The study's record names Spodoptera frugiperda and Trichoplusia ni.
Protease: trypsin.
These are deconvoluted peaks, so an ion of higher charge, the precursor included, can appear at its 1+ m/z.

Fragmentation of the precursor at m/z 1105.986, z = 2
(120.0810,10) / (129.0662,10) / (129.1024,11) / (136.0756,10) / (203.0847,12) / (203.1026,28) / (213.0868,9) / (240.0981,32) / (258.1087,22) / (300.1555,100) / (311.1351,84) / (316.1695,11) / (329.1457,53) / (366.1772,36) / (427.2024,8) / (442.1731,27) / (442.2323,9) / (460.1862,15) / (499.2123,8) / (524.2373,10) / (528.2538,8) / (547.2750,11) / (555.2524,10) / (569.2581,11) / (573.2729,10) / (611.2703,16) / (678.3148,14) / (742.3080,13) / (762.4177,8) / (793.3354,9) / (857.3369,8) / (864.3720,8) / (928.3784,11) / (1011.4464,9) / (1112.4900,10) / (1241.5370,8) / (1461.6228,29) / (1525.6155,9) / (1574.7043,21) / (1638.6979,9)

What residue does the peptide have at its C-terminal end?
K, that is, lysine.

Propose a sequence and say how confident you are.
* EQAMILGYETFADMSM(ox)ETK, 99%

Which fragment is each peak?
  311.1351 b3-H2O+
  329.1457 b3+
  240.0981 b2-H2O+
  1461.6228 y13-CH4SO+
  442.1731 b4-H2O+
  258.1087 b2+
  1574.7043 y14-CH4SO+
  611.2703 y5+
  460.1862 b4+
  678.3148 y6-CH4SO+
  742.3080 y6+
  203.0847 int. AM
  129.1024 y1-H2O+
  316.1695 int. AMI
  547.2750 y5-CH4SO+
  928.3784 y8+
  573.2729 b5+
  555.2524 b5-H2O+
  1112.4900 y10-CH4SO+
  120.0810 imm F
  524.2373 y4+
  136.0756 imm Y
  793.3354 y7-CH4SO+
  1638.6979 y14+
  1525.6155 y13+
  1011.4464 y9-CH4SO+
  1241.5370 y11-CH4SO+
  864.3720 y8-CH4SO+
  857.3369 y7+

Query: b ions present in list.
b2, b3, b4 and b5.

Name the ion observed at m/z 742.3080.
The ion at m/z 742.3080 is y6+, corresponding to the last 6 residues (MSMETK), charge 1+.